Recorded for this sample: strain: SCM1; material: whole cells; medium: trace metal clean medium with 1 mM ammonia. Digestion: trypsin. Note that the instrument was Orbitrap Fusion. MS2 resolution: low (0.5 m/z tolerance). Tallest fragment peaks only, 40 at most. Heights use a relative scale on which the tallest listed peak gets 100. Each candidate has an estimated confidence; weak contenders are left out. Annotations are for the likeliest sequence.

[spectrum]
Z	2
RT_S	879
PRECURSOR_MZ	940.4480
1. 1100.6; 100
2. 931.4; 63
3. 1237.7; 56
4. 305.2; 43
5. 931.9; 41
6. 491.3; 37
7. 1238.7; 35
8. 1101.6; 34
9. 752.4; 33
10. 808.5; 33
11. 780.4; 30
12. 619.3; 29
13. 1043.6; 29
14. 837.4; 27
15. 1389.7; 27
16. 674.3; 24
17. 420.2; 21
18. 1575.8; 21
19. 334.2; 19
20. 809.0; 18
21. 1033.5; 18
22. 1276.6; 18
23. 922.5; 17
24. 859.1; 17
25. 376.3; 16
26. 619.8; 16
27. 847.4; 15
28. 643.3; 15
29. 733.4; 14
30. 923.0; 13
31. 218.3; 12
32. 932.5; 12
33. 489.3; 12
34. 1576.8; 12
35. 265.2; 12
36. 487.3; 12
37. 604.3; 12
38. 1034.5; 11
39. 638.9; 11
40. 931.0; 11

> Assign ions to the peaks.
218.3 (y2); 265.2 (b2); 305.2 (y3); 334.2 (b3-H2O); 420.2 (y4); 487.3 (a4); 491.3 (y5); 604.3 (y6); 619.3 (y12^2); 638.9 (b11^2); 643.3 (b5); 733.4 (y7); 752.4 (a6); 780.4 (b6); 808.5 (y15^2); 837.4 (b7); 847.4 (y8); 859.1 (y16^2); 931.4 (prec-H2O^2); 1033.5 (b9); 1034.5 (b9+i); 1043.6 (y10); 1100.6 (y11); 1101.6 (y11+i); 1237.7 (y12); 1238.7 (y12+i); 1276.6 (b11); 1389.7 (b12); 1575.8 (b14); 1576.8 (b14+i)

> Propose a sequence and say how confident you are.
YTSYQHGPVNEIADSAK (secure, 99%)

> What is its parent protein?
K(+)-insensitive pyrophosphate-energized proton pump (hppA, A9A1E8), residues 331 to 347.

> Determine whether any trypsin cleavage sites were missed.
The peptide contains none.

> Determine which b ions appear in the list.
b2, b5, b6, b7, b9, b11, b12 and b14.